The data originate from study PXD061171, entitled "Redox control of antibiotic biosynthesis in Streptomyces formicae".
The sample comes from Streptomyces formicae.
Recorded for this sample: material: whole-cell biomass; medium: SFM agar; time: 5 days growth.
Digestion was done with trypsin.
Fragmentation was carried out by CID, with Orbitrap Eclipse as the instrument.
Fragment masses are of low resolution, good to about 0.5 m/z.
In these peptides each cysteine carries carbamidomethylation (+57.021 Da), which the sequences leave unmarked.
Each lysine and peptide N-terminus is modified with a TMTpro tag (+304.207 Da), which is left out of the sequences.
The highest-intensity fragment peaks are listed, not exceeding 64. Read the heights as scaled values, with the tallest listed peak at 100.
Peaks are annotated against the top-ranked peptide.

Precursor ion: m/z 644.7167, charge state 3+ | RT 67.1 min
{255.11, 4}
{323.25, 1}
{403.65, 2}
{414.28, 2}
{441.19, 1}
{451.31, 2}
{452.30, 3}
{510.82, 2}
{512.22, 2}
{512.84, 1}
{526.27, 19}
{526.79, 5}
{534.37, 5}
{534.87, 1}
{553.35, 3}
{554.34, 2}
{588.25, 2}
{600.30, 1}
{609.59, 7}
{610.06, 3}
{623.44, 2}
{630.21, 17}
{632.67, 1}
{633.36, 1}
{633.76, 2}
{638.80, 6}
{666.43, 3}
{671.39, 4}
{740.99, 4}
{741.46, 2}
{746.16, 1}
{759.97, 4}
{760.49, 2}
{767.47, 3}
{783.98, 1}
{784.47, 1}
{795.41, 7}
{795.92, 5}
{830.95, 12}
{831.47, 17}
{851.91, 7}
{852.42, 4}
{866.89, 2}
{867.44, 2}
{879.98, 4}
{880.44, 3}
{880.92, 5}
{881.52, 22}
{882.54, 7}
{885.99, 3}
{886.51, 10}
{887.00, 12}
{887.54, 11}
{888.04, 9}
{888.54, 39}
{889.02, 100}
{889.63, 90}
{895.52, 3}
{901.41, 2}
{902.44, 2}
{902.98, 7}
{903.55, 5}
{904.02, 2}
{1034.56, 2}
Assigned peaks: 255.11 (y2-NH3), 452.30 (b1), 526.27 (b7(2+)), 553.35 (b2), 666.43 (b3), 671.39 (y7), 740.99 (y15(2+)), 759.97 (b12(2+)), 767.47 (b4), 795.41 (b13(2+)), 831.47 (b14(2+)), 881.52 (y9), 882.54 (y9 M+1), 895.52 (b6), 1034.56 (b7-NH3)
Candidate sequences:
#1 FTLTGARPIGTVAAPR [99%]
Modifications: only the fixed ones; Mass error: +0.3 ppm; Share of listed intensity explained: 20%; Backbone bonds with an ion: 10 of 15; Taxon: Streptomyces formicae; Observed mass: 1931.128 Da